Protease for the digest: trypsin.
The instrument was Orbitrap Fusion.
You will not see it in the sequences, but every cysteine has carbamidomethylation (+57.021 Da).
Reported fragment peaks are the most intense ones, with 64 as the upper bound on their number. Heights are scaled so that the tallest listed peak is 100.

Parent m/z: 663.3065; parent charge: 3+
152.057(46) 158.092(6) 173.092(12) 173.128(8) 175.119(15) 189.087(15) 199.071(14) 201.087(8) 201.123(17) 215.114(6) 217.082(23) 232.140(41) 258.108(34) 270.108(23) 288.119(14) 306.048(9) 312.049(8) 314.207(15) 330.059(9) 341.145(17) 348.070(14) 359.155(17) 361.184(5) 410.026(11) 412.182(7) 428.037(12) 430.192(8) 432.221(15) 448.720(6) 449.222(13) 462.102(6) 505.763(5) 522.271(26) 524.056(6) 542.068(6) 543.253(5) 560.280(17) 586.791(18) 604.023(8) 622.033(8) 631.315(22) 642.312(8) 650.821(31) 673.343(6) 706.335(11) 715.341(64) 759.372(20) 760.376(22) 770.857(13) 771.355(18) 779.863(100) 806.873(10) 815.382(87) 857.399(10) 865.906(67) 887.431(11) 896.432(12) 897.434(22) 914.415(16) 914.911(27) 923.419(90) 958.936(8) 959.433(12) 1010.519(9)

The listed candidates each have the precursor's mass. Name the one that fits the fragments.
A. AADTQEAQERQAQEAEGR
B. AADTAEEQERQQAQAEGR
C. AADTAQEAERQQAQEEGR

Select B (AADTAEEQERQQAQAEGR).

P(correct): 99%
Labelled peaks: 175.119: y1, 232.140: y2, 361.184: y3, 432.221: y4, 560.280: y5, 631.315: y6, 759.372: y7, 887.431: y8, 522.271: y9++, 586.791: y10++, 650.821: y11++, 715.341: y12++, 779.863: y13++, 815.382: y14++, 865.906: y15++, 923.419: y16++, 958.936: y17++, 258.108: b3, 359.155: b4, 430.192: b5, 158.092: y1-NH3, 215.114: y2-NH3, 543.253: y5-NH3, 642.312: y11-NH3++, 706.335: y12-H2O++, 770.857: y13-H2O++, 771.355: y13-NH3++, 806.873: y14-NH3++, 857.399: y15-NH3++, 914.415: y16-H2O++, 914.911: y16-NH3++, 341.145: b4-H2O, 412.182: b5-H2O, 173.092: internal TA, 189.087: internal DT-CO, 199.071: internal DT-H2O, 201.087: internal AE, 217.082: internal DT, 270.108: internal ADT-H2O, 288.119: internal ADT, 959.433: y17++ isotope